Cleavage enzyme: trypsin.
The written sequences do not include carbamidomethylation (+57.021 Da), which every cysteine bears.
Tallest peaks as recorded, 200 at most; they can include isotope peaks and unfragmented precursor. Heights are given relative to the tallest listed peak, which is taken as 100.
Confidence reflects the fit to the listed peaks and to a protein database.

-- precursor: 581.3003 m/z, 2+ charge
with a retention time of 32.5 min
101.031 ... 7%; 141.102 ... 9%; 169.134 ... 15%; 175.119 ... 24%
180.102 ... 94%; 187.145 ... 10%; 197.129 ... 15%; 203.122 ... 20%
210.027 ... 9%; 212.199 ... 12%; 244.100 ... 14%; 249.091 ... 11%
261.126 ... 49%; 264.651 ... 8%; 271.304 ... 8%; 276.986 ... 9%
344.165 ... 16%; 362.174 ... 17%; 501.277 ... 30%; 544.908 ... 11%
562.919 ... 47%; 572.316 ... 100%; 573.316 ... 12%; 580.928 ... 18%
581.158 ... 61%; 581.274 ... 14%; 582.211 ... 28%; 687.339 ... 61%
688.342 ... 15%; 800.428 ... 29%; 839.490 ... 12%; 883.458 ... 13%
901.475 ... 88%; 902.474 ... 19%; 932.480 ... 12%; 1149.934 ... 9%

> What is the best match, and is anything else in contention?
LM[Oxidation]TLDAPTQR
Chance of being right: 0.99
Runners-up: none in contention

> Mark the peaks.
ion	m/z
y1	175.119
b2-CH4SO	197.129
int. M[Oxidation]T	249.091
b2	261.126
b3-H2O	344.165
b3	362.174
y4	501.277
y5	572.316
y5+i	573.316
y6	687.339
y6+i	688.342
y7	800.428
y8-H2O	883.458
y8	901.475
y8+i	902.474

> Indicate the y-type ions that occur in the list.
y1, y4, y5, y6, y7 and y8.

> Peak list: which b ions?
b2 and b3.

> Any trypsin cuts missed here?
No missed sites.